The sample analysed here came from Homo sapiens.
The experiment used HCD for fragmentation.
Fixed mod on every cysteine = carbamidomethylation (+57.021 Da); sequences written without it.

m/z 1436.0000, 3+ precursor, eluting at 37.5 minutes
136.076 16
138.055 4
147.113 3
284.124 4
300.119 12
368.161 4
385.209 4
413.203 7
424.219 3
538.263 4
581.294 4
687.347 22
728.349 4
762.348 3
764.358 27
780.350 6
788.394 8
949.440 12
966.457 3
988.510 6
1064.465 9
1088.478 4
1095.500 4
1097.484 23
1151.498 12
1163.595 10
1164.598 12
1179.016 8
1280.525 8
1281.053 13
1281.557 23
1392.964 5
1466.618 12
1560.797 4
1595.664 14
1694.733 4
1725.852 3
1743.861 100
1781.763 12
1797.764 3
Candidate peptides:
  EEMTKNQVSLTCLVKGFYPSDIAVEWESN[Deamidated]GQPENNYK	90%
Modifications: deamidation on N29
Monoisotopic mass: 4304.9882 Da
Matched intensity: 32%
Bond coverage: 10 of 36
Protein match: Immunoglobulin heavy constant gamma 4 (IGHG4, P01861)
Measured neutral mass: 4304.978 Da
Order not fixed by the main ion series: E1-A23, W26-E27, G30-Q31, P32-E33, N35-Y36
Ions assigned: 147.113 y1, 424.219 y3, 538.263 y4, 764.358 y6, 949.440 y8, 1064.465 y9, 1151.498 y10, 1466.618 y12, 1595.664 y13, 1694.733 y14, 300.119 internal-PSD, 368.161 internal-GFY, 413.203 internal-PSDI, 136.076 imm(Y)